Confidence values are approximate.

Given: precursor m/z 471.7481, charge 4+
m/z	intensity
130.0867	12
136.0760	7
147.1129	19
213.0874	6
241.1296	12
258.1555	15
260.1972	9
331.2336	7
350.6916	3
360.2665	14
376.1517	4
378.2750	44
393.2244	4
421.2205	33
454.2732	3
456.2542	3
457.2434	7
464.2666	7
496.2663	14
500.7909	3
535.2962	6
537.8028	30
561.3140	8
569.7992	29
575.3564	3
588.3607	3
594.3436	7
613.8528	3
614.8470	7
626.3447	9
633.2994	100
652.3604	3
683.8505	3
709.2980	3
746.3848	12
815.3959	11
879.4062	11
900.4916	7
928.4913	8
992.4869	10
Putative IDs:
- TRYPDIFM(+15.99)REEVALK: 99%
Modified residues: oxidation on M8
Theoretical neutral mass: 1882.9611 Da
Explained intensity: 68%
Order not shown by the fragments: T1-R2, M8-V12
Peak labels:
130.0867: y_1-17
136.0760: Imm-Y
147.1129: y_1
213.0874: PD internal
241.1296: b_2-17
258.1555: b_2
260.1972: y_2
331.2336: y_3
376.1517: YPD internal
393.2244: a_3
421.2205: b_3
464.2666: y_8-64^2
496.2663: y_8^2
537.8028: y_9-64^2
569.7992: y_9^2
594.3436: y_10-64^2
626.3447: y_10^2
633.2994: b_5
683.8505: y_11^2
746.3848: b_6

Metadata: The sample originates from Homo sapiens. The sample: strain: U2OS; extract: His10-SUMO-2 conjugate purification (denaturing). Proteins were cut into peptides with trypsin. The peptide ions were fragmented by HCD.